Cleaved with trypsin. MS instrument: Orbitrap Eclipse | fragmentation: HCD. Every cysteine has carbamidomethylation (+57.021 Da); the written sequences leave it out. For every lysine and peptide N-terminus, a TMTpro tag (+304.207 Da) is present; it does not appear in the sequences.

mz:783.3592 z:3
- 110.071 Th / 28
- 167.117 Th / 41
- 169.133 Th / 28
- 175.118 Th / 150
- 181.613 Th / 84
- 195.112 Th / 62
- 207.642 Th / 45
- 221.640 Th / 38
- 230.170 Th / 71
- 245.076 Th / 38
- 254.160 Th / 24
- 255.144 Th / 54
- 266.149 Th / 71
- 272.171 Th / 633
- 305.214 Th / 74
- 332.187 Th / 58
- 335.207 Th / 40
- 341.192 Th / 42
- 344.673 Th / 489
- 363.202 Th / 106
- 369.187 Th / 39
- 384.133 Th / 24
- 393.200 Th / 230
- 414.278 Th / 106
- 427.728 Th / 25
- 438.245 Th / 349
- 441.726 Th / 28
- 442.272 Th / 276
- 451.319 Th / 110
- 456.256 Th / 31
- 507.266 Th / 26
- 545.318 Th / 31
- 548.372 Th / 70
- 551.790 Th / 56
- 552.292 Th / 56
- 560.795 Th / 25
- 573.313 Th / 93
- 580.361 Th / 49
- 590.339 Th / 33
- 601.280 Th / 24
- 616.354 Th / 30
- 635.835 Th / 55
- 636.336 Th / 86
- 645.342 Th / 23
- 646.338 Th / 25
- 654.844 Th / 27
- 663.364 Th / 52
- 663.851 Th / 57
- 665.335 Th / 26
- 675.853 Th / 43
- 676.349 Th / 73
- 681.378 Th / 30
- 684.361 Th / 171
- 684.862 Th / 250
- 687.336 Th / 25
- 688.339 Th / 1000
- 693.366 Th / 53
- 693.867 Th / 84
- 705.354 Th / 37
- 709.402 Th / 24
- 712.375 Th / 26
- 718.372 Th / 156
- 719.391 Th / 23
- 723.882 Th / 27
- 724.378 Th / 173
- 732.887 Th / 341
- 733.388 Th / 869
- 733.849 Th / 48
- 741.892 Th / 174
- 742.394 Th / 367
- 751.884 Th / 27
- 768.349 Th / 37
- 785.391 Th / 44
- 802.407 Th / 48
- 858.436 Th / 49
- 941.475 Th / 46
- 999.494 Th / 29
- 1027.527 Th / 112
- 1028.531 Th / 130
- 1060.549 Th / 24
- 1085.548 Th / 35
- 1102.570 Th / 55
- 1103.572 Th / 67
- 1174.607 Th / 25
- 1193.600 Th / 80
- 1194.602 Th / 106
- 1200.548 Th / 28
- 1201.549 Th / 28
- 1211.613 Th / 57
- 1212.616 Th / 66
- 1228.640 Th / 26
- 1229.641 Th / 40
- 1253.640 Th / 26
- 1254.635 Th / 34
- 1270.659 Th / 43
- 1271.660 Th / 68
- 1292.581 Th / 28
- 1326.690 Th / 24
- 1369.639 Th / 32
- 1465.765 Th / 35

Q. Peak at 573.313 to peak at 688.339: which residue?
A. A difference of 115.026 is observed; it matches aspartate (D), residue mass 115.027.

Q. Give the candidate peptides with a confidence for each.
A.
1. HMDPPPAPVQDRS(+79.97)PS(+79.97)PR: very strong

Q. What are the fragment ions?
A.
110.071 imm H
175.118 y1
221.640 b1++
254.160 y2-H2O
255.144 y2-NH3
266.149 internal-PPA
272.171 y2
305.214 cleaved tag
341.192 y3-H3PO4
344.673 b3++
363.202 internal-PPPA
393.200 b4++
414.278 a1
438.245 y4-H3PO4
441.726 b5++
442.272 b1
545.318 a2
573.313 b2
688.339 b3
785.391 b4
1200.548 y10-H3PO4
1201.549 y10-H3PO4 iso1
1228.640 b9-H2O

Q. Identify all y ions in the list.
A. y1 and y2.

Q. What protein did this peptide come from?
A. Microtubule-associated protein 1B (MAP1B, P46821), residues 2197 to 2213.

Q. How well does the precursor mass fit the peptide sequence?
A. Calc. m/z 783.3575, error +2.2 ppm.

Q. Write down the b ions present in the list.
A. b1, b2, b3, b4 and b5.